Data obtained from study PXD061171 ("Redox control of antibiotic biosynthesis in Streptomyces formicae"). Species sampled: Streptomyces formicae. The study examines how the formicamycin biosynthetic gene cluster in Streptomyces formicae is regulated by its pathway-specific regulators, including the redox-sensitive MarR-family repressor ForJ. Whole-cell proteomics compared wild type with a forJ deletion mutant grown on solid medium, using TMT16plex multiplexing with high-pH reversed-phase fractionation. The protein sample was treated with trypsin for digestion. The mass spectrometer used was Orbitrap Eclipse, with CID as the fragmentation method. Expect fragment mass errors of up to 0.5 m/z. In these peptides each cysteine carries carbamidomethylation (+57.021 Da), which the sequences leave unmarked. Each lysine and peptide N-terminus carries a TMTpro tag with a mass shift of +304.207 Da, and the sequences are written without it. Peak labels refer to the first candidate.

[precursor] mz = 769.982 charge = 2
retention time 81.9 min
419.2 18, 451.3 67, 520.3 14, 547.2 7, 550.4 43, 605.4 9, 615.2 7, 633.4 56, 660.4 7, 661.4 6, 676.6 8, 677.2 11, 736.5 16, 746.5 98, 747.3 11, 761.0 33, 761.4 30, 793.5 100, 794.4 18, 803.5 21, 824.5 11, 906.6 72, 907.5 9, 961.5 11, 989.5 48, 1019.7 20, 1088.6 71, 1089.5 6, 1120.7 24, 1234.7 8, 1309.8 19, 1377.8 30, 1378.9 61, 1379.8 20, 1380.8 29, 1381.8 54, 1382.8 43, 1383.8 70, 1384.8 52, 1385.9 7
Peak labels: 419.2 -> b1+, 451.3 -> y1+, 520.3 -> b2+, 550.4 -> y2+, 605.4 -> a3+, 615.2 -> b3-H2O+, 633.4 -> b3+, 736.5 -> y3+, 746.5 -> b4+, 747.3 -> b4+ isotope, 761.0 -> prec-H2O++, 793.5 -> y4+, 794.4 -> y4+ isotope, 803.5 -> b5+, 906.6 -> y5+, 907.5 -> y5+ isotope, 989.5 -> b6+, 1019.7 -> y6+, 1088.6 -> b7+, 1089.5 -> b7+ isotope, 1120.7 -> y7+
Interpretation: NTIIGWVK (99%)
PTMs: only the fixed ones
Molecular formula: C60[13C]14H121N13[15N]4O17
Monoisotopic mass: 1537.9477 Da
From protein: 2',3'-cyclic-nucleotide 2'-phosphodiesterase (KY5_1974, A0A291Q5V7)
Residues: 568-575
Protein's organism: Streptomyces formicae
Precursor neutral mass: 1537.949 Da